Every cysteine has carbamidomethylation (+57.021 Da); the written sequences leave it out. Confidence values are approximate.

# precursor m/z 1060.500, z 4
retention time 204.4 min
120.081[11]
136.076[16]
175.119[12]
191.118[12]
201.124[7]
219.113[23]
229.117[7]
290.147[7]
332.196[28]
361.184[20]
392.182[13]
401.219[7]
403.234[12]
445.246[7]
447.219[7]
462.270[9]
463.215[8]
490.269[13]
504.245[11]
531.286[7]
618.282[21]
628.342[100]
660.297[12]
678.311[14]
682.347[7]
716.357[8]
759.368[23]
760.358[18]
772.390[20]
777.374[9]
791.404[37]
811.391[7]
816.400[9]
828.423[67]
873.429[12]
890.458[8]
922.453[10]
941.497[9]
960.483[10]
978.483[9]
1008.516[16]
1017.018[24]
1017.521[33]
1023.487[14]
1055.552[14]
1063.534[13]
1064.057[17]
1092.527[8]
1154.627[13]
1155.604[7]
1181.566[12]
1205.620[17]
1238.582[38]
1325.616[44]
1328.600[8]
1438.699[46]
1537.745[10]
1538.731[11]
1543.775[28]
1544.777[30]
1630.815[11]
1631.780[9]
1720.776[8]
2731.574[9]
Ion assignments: 175.119 is y1, 290.147 is y2, 361.184 is y3, 531.286 is y5, 628.342 is y6, 791.404 is y7, 922.453 is y8, 1023.487 is y9, 1181.566 is y11, 1238.582 is y12, 1325.616 is y13, 1438.699 is y14, 392.182 is int. DLY, 463.215 is int. DLYA, 136.076 is imm. Y
Best hit: (carb)-ETTYNSIMKCDIDIRKDLYANNVLSGGTTMYPGIADR
Reliability: fairly confident, 90%
Lower-ranked matches: n/a
Modifications: carbamylation on the N-terminus | Molecular formula: C180H288N50O62S3 | Bond coverage: 12 of 36 | Precursor neutral mass: 4237.971 Da | Order not shown by the fragments: E1-V23, G27-T28, G33-I34

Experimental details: Origin (species): Homo sapiens. Sample conditions: material: cell line; strain: IOSE7675. The data were collected using HCD fragmentation.